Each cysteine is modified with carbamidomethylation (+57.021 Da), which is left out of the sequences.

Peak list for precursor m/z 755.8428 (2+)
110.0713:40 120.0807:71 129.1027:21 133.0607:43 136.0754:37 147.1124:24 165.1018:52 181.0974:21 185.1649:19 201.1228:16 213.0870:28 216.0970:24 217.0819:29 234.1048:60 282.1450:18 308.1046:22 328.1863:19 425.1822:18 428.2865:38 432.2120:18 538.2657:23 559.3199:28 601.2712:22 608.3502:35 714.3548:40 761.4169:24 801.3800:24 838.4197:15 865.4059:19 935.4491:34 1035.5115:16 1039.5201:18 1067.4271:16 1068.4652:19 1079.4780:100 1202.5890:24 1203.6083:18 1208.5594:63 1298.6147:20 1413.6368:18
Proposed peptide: NFTTHLSYDPTTN
Estimated confidence: almost certain
Other contenders: none
Formula: C66H95N17O24; Precursor mass error: -1.7 ppm; Intensity explained: 46%; Backbone bonds with an ion: 6 of 12; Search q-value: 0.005; Observed mass: 1509.671 Da
Peaks accounted for:
110.0713:40(imm H) 120.0807:71(imm F) 129.1027:21(none) 133.0607:43(y1+) 136.0754:37(imm Y) 147.1124:24(none) 165.1018:52(none) 181.0974:21(none) 185.1649:19(none) 201.1228:16(LS internal) 213.0870:28(DP internal) 216.0970:24(y2-H2O+) 217.0819:29(y2-NH3+) 234.1048:60(y2+) 282.1450:18(none) 308.1046:22(none) 328.1863:19(none) 425.1822:18(none) 428.2865:38(none) 432.2120:18(y4+) 538.2657:23(none) 559.3199:28(none) 601.2712:22(b5+) 608.3502:35(none) 714.3548:40(b6+) 761.4169:24(none) 801.3800:24(b7+) 838.4197:15(none) 865.4059:19(none) 935.4491:34(none) 1035.5115:16(none) 1039.5201:18(none) 1067.4271:16(none) 1068.4652:19(none) 1079.4780:100(b9+) 1202.5890:24(none) 1203.6083:18(none) 1208.5594:63(none) 1298.6147:20(none) 1413.6368:18(none)

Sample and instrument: The protease used was trypsin. Ions fragmented via HCD.